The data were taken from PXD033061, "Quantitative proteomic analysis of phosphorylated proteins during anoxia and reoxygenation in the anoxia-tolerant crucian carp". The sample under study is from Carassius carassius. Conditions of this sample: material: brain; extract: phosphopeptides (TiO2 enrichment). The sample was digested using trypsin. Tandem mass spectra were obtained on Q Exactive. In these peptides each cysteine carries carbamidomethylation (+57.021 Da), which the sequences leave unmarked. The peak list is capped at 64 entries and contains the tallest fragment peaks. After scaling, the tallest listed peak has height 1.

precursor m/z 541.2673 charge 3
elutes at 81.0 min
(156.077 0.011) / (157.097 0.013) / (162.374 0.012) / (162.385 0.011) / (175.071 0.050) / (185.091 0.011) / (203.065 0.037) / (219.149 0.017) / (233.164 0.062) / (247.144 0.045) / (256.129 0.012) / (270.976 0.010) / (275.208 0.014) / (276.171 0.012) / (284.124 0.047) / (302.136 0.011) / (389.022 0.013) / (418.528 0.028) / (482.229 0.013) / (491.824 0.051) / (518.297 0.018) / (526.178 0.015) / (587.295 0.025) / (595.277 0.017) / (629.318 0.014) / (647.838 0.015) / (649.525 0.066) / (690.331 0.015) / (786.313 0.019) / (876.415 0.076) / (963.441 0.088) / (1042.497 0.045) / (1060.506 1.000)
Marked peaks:
1060.506: y9
963.441: y8
876.415: y7
175.071: a2
284.124: b3-H2O
247.144: internal VF
1042.497: y9-H2O
203.065: b2
587.295: y10(2+)
518.297: y4
219.149: internal VF-CO
275.208: y2
482.229: y8(2+)
157.097: internal PS-CO
185.091: internal PS
302.136: b3
Interpretation: DSVFIPSGWDNEKK - very high
Mods: none | Elemental formula: C73H108N18O24 | Calculated monoisotopic mass: 1620.7784 Da | Error: +1.0 ppm | Bonds covered: 8 of 13 | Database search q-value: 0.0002 | Residues whose order the peaks leave open: D1-S2, G8-D10, N11-E12